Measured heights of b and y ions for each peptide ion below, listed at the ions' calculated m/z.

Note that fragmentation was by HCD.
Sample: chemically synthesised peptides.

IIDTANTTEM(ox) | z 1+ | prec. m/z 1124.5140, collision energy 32
166.053	1000 = y1
227.175	553 = b2
295.096	738 = y2
342.202	739 = b3
396.144	781 = y3
443.250	704 = b4
497.191	206 = y4
514.287	613 = b5
611.234	162 = y5
628.330	490 = b6
729.378	442 = b7

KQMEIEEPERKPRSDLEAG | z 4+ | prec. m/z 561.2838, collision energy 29
147.076	190 = y2
257.161	15 = b2
259.126	4 = b4 2+
380.189	6 = b6 2+
388.201	16 = b3
389.203	3 = y4
444.710	3 = b7 2+
517.244	65 = b4
538.269	4 = y14 3+
618.644	98 = b15 3+
618.978	76 = y16 3+
630.328	43 = b5
635.808	3 = b10 2+
656.339	167 = b16 3+
677.857	69 = y12 2+
699.353	1000 = b17 3+
723.032	314 = b18 3+
742.379	33 = y13 2+
759.371	41 = b6
806.900	23 = y14 2+
826.433	8 = b13 2+
888.413	15 = b7
985.466	36 = b8
1048.526	10 = b17 2+

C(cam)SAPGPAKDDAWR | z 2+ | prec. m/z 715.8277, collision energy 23
175.119	55 = y1
248.070	46 = b2
319.107	209 = b3
432.235	161 = y3
547.262	112 = y4
556.778	1000 = y10 2+
592.296	230 = y11 2+
635.812	42 = y12 2+
884.393	48 = b9
958.474	62 = y8
999.420	87 = b10
1112.548	321 = y10

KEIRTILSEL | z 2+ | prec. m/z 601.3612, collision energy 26
132.102	186 = y1
261.145	46 = y2
348.177	89 = y3
371.229	74 = b3
371.235	74 = b6 2+
427.777	155 = b7 2+
461.261	55 = y4
471.293	138 = b8 2+
535.814	1000 = b9 2+
741.462	118 = b6
831.493	67 = y7
854.546	447 = b7
941.578	263 = b8
944.578	189 = y8
1070.620	259 = b9
1073.620	258 = y9

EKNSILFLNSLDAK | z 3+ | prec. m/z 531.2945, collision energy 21
147.113	16 = y1
218.150	96 = y2
258.145	9 = b2
286.656	47 = b5 2+
324.172	49 = y6 2+
333.177	63 = y3
343.198	56 = b6 2+
380.714	185 = y7 2+
416.732	132 = b7 2+
446.261	78 = y4
454.248	275 = y8 2+
459.220	15 = b4
473.274	81 = b8 2+
510.790	113 = y9 2+
530.295	31 = b9 2+
533.293	260 = y5
572.304	188 = b5
573.811	33 = b10 2+
647.336	1000 = y6
685.388	229 = b6
687.867	7 = b12 2+
760.420	499 = y7
832.456	315 = b7
907.488	407 = y8
945.540	38 = b8
1020.572	91 = y9

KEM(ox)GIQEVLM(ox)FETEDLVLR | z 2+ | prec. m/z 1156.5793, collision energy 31
175.119	577 = y1
258.145	204 = b2
288.203	211 = y2
387.271	250 = y3
405.180	262 = b3
500.355	820 = y4
575.286	422 = b5
615.382	368 = y5
703.344	260 = b6
832.387	228 = b7
845.473	425 = y7
931.455	551 = b8
974.515	480 = y8
1044.539	420 = b9
1121.584	1000 = y9
1268.619	644 = y10
1381.703	876 = y11
1480.772	553 = y12
1609.814	601 = y13
1737.873	576 = y14

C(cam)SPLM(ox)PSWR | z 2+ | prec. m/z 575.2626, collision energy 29
175.119	116 = y1
248.070	326 = b2
345.123	26 = b3
451.731	1000 = y7 2+
458.207	97 = b4
495.247	51 = y8 2+
545.283	784 = y4
692.318	282 = y5
805.403	124 = y6
902.455	771 = y7
989.487	27 = y8

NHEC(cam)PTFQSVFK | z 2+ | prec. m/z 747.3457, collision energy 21
147.113	103 = y1
252.109	1000 = b2
294.181	295 = y2
381.152	582 = b3
393.250	45 = y3
480.282	99 = y4
507.709	32 = b8 2+
541.182	451 = b4
551.225	30 = b9 2+
608.340	55 = y5
674.293	43 = b11 2+
690.324	507 = y11 2+
755.409	34 = y6
856.456	40 = y7
886.351	54 = b7
953.509	641 = y8
1014.410	102 = b8
1101.442	59 = b9
1113.540	606 = y9
1200.510	199 = b10
1242.582	917 = y10
1347.579	79 = b11

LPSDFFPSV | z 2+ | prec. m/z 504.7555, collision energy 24
118.086	371 = y1
205.118	143 = y2
302.171	471 = y3
449.239	113 = y4
560.271	175 = b5
707.340	1000 = b6
891.425	252 = b8

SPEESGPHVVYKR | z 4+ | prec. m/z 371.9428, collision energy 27
175.119	270 = y1
185.092	132 = b2
233.642	40 = y3 2+
283.176	32 = y4 2+
300.180	152 = y7 3+
303.214	170 = y2
314.135	48 = b3
319.187	113 = y8 3+
332.711	88 = y5 2+
348.198	278 = y9 3+
391.212	37 = y10 3+
401.240	367 = y6 2+
411.175	52 = b8 2+
434.226	16 = y11 3+
443.177	63 = b4
449.767	400 = y7 2+
460.709	21 = b9 2+
466.277	323 = y3
466.577	662 = y12 3+
478.277	504 = y8 2+
521.793	1000 = y9 2+
530.209	8 = b5
565.346	438 = y4
586.315	278 = y10 2+
650.836	292 = y11 2+
664.414	284 = y5
801.473	62 = y6
821.342	10 = b8
898.526	13 = y7
955.547	6 = y8
1042.579	6 = y9